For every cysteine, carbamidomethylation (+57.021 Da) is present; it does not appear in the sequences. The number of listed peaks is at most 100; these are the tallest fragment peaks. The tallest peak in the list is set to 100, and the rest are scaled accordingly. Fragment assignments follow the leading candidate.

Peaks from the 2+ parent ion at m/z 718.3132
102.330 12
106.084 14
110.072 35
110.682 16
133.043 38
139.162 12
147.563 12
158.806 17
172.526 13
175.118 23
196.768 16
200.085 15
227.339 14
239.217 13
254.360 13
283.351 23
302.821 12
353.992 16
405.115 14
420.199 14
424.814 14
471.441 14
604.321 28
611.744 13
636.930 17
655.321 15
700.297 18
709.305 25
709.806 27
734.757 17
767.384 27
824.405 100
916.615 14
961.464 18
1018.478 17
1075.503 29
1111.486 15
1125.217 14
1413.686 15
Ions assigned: [(175.118, "y1"), (420.199, "y3"), (604.321, "y5"), (767.384, "y6"), (824.405, "y7"), (961.464, "y8"), (1018.478, "y9"), (1075.503, "y10"), (709.305, "prec-H2O++"), (110.072, "H immonium"), (133.043, "C(cam) immonium"), (709.806, "prec-H2O++ M+1")]
Peptide: EACGGHGYLAMNR (secure, 99%)
Modifications: only the fixed ones
Chemical formula: C58H90N20O19S2
Mass error: -1.0 ppm
Intensity explained: 49%
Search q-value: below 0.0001
Residues whose order the peaks leave open: E1-C3, L9-A10, M11-N12

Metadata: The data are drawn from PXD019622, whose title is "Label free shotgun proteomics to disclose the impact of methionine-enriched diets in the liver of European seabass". The sample originates from Dicentrarchus labrax. Recorded for this sample: material: liver; time: 85 days of feeding. The protein sample was treated with trypsin for digestion. MS/MS acquired on Q Exactive.